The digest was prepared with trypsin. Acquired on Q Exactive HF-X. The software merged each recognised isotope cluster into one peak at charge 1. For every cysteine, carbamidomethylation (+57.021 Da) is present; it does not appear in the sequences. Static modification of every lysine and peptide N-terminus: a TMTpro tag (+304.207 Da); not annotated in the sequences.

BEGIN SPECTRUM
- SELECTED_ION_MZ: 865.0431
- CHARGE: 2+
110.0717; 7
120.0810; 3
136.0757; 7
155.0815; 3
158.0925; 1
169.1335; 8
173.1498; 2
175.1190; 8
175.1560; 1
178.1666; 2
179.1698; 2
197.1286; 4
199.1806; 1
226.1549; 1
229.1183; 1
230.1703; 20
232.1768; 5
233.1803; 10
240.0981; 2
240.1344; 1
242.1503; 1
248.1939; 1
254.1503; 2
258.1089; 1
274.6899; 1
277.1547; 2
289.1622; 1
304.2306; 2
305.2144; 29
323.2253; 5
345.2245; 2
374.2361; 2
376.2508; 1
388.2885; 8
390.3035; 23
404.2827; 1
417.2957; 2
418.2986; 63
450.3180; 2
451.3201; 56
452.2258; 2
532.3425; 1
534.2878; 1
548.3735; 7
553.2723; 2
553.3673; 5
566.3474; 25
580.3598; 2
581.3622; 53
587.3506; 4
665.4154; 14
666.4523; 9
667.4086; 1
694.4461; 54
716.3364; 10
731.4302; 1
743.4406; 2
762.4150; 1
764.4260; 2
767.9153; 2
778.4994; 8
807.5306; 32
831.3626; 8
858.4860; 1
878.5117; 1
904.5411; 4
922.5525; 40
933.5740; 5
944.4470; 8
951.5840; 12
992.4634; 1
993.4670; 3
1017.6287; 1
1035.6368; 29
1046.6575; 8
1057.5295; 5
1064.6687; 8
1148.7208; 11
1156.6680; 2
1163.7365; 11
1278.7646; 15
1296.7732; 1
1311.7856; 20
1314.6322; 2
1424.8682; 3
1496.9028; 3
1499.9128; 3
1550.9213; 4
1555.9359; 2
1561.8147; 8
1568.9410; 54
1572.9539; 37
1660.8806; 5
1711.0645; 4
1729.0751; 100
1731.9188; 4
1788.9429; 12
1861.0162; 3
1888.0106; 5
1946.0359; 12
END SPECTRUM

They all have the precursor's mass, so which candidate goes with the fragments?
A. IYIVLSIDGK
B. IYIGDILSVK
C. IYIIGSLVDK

C, i.e. IYIIGSLVDK. A count of matched b and y ions gives 8 for A, 8 for B and 16 for C.

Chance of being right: 0.99
Explained peaks:
* 136.08 = imm(Y)
* 277.15 = YI internal
* 305.21 = tag ion
* 390.30 = a1
* 418.30 = b1
* 451.32 = y1
* 553.37 = a2
* 566.35 = y2
* 581.36 = b2
* 665.42 = y3
* 666.45 = a3
* 694.45 = b3
* 778.50 = y4
* 807.53 = b4
* 904.54 = y6-H2O
* 922.55 = y6
* 933.57 = b6-H2O
* 951.58 = b6
* 1017.63 = y7-H2O
* 1035.64 = y7
* 1046.66 = b7-H2O
* 1064.67 = b7
* 1148.72 = y8
* 1163.74 = b8
* 1278.76 = b9
* 1311.79 = y9
* 1729.08 = parent